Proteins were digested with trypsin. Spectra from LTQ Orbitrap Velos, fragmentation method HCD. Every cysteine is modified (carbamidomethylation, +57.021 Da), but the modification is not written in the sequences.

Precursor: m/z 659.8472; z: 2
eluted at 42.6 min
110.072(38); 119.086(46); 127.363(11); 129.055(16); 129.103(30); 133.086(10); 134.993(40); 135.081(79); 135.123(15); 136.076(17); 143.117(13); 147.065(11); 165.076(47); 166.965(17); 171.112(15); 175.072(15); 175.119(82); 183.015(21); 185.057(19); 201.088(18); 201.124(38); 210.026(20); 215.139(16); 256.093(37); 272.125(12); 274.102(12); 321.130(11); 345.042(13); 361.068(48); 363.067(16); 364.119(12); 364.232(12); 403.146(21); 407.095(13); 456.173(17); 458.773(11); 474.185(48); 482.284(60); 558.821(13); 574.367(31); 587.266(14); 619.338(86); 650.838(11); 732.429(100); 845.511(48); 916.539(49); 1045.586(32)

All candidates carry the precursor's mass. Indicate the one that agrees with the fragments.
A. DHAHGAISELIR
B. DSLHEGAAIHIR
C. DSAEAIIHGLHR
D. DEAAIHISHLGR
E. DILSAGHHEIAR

C, sequence DSAEAIIHGLHR.

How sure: near certain, 99%
Identified fragments:
imm(H)	110.07
internal GL-CO	143.12
internal GL	171.11
a(2)	175.07
y(1)	175.12
b(2)-H2O	185.06
internal AE	201.09
b(3)-H2O	256.09
internal AEA	272.13
b(3)	274.10
internal IIH	364.23
b(4)	403.15
b(5)-H2O	456.17
y(8)^2	458.77
b(5)	474.19
y(4)	482.28
y(10)^2	558.82
b(6)	587.27
y(5)	619.34
precursor-H2O^2	650.84
y(6)	732.43
y(7)	845.51
y(8)	916.54
y(9)	1045.59